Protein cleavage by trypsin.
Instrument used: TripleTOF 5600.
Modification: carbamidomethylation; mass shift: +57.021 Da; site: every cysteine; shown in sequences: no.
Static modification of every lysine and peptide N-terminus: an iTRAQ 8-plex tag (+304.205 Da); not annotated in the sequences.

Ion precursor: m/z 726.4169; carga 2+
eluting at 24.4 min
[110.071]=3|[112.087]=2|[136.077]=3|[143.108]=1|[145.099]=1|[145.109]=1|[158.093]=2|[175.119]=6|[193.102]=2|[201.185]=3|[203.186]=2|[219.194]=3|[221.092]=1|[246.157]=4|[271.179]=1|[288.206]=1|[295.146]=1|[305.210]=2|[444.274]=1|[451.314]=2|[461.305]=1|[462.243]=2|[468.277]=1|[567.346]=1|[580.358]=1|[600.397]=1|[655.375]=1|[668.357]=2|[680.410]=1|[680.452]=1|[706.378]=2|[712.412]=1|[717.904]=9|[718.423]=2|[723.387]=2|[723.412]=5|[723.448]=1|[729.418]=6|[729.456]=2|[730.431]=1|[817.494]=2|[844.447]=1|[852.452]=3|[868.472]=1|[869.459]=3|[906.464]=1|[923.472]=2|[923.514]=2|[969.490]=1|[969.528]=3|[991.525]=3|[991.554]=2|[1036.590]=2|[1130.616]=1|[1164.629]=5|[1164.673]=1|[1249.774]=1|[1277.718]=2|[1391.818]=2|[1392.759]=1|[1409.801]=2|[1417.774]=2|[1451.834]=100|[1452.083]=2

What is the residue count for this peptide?
Residues: 9.

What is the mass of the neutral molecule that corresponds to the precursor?
Result 1450.819 Da; calc: (m/z − 1.00728) × 2.

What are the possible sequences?
RFDEAIQLR
Assignment confidence: 0.99

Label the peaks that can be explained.
prec	1451.834
prec-NH3(2+)	717.904
y(1)	175.119
y(6)	729.418
b(3)	723.412
b(7)	1164.629
b(4)	852.452
y(8)	991.525
b(8)	1277.718
b(3)-NH3	706.378
b(5)(2+)	462.243
y(1)-NH3	158.093
b(6)	1036.590
tag ion	305.210
imm R-NH3	112.087
b(5)	923.472
y(2)	288.206
y(2)-NH3	271.179
b(5)-NH3	906.464
b(1)	461.305
y(6)-NH3	712.412
y(7)	844.447

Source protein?
ATP-dependent 6-phosphofructokinase (PFKL, A0ABI7XWV2), residues 366 to 374.

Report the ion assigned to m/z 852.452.
Peak at m/z 852.452, assigned b(4): the first 4 residues (RFDE), charge 1+.

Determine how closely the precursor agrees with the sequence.
Since the calculated m/z is 726.4172, the error works out to -0.5 ppm.

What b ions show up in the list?
b1, b3, b4, b5, b6, b7 and b8.